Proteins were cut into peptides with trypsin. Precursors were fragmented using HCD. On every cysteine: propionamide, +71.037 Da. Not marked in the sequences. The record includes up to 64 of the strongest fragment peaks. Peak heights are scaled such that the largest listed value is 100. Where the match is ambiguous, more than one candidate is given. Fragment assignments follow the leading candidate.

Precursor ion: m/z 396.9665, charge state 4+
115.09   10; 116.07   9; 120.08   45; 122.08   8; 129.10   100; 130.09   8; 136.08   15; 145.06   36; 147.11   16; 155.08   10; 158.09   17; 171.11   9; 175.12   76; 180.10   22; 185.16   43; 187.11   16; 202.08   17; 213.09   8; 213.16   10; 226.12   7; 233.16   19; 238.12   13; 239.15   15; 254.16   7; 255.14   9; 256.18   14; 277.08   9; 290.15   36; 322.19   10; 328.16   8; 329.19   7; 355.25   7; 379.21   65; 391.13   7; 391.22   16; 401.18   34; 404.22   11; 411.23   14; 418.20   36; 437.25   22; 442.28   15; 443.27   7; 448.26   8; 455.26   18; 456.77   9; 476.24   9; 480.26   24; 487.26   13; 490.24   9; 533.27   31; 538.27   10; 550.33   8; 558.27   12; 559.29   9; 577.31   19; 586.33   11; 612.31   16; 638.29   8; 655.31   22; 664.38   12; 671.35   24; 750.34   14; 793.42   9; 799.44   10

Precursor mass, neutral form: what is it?
1583.837 Da; that is (m/z − 1.00728) times 4.

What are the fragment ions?
y1+ +R (175.12), y2+ +D (290.15), y3+ +Q (418.20), b2+ +VR (256.18), b3+ +V (355.25), b4+ +S (442.28), b6+ +ND (671.35), b7+ +K (799.44), b8++ +L (456.77), y1-NH3+ (158.09), y3-NH3+ (401.18), y5-H2O+ (558.27), y6-H2O+ (655.31), y6-H2O++ (328.16), b2-NH3+ (239.15), b2-NH3++ (120.08), b7-H2O++ (391.22), b8-NH3++ (448.26)

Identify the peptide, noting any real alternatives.
#1 VRVSNDKLPGTQDR (confident, 99%)